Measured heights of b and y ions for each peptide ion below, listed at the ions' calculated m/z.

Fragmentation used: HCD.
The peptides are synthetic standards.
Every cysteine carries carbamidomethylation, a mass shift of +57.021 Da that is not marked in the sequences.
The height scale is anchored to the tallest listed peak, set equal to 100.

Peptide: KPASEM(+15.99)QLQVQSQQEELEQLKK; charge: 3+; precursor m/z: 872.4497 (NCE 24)
    515.255|100 = b9++
    680.359|100 = y11++
    1016.562|100 = y8+
    1029.503|100 = b9+
    1128.572|100 = b10+
    1144.621|100 = y9+
    1359.711|100 = y11+

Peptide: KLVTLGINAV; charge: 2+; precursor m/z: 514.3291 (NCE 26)
    118.086|35 = y1+
    189.123|37 = y2+
    242.186|5 = b2+
    303.166|20 = y3+
    341.255|38 = b3+
    363.250|8 = b7++
    420.271|27 = b8++
    442.302|12 = b4+
    455.790|42 = b9++
    473.272|5 = y5+
    555.386|31 = b5+
    586.356|4 = y6+
    612.408|41 = b6+
    687.404|8 = y7+
    725.492|67 = b7+
    839.535|100 = b8+
    910.572|61 = b9+

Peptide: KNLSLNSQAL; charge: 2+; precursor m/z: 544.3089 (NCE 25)
    132.102|100 = y1+
    203.139|92 = y2+
    331.198|9 = y3+
    335.698|10 = b6++
    356.229|27 = b3+
    379.214|35 = b7++
    418.230|12 = y4+
    443.243|53 = b8++
    478.762|90 = b9++
    532.273|9 = y5+
    556.345|36 = b5+
    645.357|4 = y6+
    670.388|38 = b6+
    732.389|9 = y7+
    757.420|20 = b7+
    885.479|98 = b8+
    956.516|65 = b9+

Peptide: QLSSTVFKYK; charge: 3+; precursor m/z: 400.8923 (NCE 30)
    147.113|16 = y1+
    219.639|1 = y3++
    242.150|5 = b2+
    293.173|15 = y4++
    310.176|57 = y2+
    329.182|2 = b3+
    342.708|7 = y5++
    393.231|17 = y6++
    436.747|18 = y7++
    438.271|29 = y3+
    480.263|29 = y8++
    517.262|1 = b5+
    527.782|1 = b9++
    536.805|1 = y9++
    585.340|100 = y4+
    684.408|35 = y5+
    785.456|20 = y6+
    872.488|7 = y7+
    959.520|3 = y8+

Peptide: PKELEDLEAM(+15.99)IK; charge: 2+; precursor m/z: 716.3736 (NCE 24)
    147.113|14 = y1+
    226.155|82 = b2+
    260.197|11 = y2+
    355.198|41 = b3+
    407.232|7 = y3+
    468.282|24 = b4+
    478.269|22 = y4+
    586.779|14 = b10++
    597.324|29 = b5+
    607.312|21 = y5+
    643.321|8 = b11++
    667.847|61 = y11++
    712.351|26 = b6+
    720.396|32 = y6+
    825.435|16 = b7+
    835.423|38 = y7+
    954.478|22 = b8+
    964.466|46 = y8+
    1025.515|8 = b9+
    1077.550|45 = y9+
    1172.550|12 = b10+
    1206.592|100 = y10+
    1285.634|4 = b11+
    1334.687|3 = y11+

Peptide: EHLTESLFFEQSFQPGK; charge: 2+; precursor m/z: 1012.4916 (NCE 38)
    147.113|13 = y1+
    204.134|31 = y2+
    267.109|100 = b2+
    301.187|94 = y3+
    380.193|55 = b3+
    481.241|5 = b4+
    663.346|9 = y6+
    697.315|5 = b6+
    810.399|4 = b7+
    939.439|4 = b16++
    957.468|9 = b8+
    1067.516|4 = y9+
    1233.579|4 = b10+

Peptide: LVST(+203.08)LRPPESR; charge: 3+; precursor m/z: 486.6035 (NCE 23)
    213.160|13 = b2+
    262.151|14 = y2+
    427.746|1 = y7++
    579.809|2 = y8++
    585.299|2 = y5+
    623.325|100 = y9++
    672.859|8 = y10++

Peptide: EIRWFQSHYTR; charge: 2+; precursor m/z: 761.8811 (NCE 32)
    175.119|38 = y1+
    243.134|3 = b2+
    276.167|6 = y2+
    399.235|18 = b3+
    439.230|7 = y3+
    542.770|10 = b8++
    562.767|6 = y8++
    576.289|7 = y4+
    624.301|6 = b9++
    640.818|6 = y9++
    663.321|14 = y5+
    697.360|100 = y10++
    732.383|13 = b5+
    791.379|12 = y6+
    860.441|9 = b6+
    938.448|19 = y7+
    947.473|11 = b7+
    1084.532|10 = b8+
    1124.527|28 = y8+
    1247.596|3 = b9+
    1348.643|5 = b10+

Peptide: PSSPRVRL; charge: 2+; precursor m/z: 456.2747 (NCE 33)
    132.102|15 = y1+
    185.092|100 = b2+
    272.124|19 = b3+
    320.716|27 = y5++
    364.232|12 = y6++
    387.271|8 = y3+
    390.727|65 = b7++
    525.278|12 = b5+
    640.425|8 = y5+
    727.457|8 = y6+

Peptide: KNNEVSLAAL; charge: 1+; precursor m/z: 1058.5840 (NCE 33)
    243.145|29 = b2+
    274.176|3 = y3+
    357.188|24 = b3+
    486.231|58 = b4+
    585.299|100 = b5+
    672.331|48 = b6+
    785.415|69 = b7+
    856.452|75 = b8+
    927.489|52 = b9+